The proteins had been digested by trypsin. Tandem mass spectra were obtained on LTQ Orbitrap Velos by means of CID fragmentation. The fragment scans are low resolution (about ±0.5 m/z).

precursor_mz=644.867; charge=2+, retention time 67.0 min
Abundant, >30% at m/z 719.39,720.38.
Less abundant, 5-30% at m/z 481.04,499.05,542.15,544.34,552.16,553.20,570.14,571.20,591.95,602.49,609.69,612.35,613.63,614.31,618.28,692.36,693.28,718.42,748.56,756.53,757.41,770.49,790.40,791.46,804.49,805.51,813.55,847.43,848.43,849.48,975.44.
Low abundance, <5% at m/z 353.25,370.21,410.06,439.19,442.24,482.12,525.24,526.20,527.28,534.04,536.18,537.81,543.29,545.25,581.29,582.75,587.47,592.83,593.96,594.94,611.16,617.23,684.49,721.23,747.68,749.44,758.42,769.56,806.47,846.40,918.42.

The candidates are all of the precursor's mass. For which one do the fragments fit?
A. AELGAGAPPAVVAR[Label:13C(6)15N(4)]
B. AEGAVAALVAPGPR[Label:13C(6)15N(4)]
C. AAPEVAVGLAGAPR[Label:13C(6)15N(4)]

Option A. b and y ions matched in the spectrum: 11 for A, 7 for B and 6 for C.

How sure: 99%
Labelled peaks: 442.24: b5, 481.04: b6-H2O, 482.12: b6-H2O+i, 525.24: y5, 552.16: b7-H2O, 553.20: b7-H2O+i, 570.14: b7, 571.20: b7+i, 719.39: y7, 720.38: y7+i, 790.40: y8, 791.46: y8+i, 847.43: y9, 848.43: y9+i, 918.42: y10, 975.44: y11